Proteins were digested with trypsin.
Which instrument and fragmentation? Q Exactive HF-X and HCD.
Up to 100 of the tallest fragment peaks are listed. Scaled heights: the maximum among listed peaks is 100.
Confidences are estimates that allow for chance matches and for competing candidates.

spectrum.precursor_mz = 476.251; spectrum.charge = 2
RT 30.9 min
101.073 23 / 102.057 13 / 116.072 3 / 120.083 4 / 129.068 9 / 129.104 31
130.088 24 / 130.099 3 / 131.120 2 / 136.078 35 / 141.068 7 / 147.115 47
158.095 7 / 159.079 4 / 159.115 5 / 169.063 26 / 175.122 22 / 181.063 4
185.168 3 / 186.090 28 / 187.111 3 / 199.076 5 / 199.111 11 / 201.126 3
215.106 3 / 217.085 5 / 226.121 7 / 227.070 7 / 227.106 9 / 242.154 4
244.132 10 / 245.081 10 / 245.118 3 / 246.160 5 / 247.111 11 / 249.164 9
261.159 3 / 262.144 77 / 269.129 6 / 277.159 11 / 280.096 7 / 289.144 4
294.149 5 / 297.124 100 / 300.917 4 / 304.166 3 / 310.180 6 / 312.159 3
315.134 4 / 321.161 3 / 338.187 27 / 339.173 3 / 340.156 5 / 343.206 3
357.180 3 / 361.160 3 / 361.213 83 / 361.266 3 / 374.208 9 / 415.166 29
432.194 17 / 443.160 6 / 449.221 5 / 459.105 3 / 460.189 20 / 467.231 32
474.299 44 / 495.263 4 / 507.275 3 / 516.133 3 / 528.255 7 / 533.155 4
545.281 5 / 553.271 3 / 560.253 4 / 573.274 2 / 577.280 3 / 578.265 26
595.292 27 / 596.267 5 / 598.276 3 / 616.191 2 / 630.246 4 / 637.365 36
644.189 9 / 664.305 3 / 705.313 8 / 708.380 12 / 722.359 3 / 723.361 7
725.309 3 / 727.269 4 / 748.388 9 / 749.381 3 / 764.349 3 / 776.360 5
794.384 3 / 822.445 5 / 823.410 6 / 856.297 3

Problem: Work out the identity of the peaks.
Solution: 147.115 is y1 +K | 262.144 is y2 +D | 361.213 is y3 +V | 474.299 is y4 +I | 637.365 is y5 +Y | 822.445 is y7 +GQ | 315.134 is b3 +EGQ | 129.104 is y1-H2O | 130.088 is y1-NH3 | 244.132 is y2-H2O | 245.118 is y2-NH3 | 343.206 is y3-H2O | 310.180 is y5-H2O 2+ | 374.208 is y6-H2O 2+ | 169.063 is b2-H2O | 297.124 is b3-H2O | 460.189 is b4-H2O | 573.274 is b5-H2O | 102.057 is a1 | 159.079 is a2 | 158.095 is GQ-CO internal | 186.090 is GQ internal | 187.111 is VD-CO internal | 215.106 is VD internal | 249.164 is YI-CO internal | 277.159 is YI internal | 101.073 is imm(Q) | 136.078 is imm(Y)

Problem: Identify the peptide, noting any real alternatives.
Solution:
- EGQYIVDK (99%)

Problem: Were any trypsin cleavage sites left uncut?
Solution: None present.

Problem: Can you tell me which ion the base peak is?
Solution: The peak at m/z 297.124 comes from b3-H2O, that is, the first 3 residues (EGQ), charge 1+ after loss of water.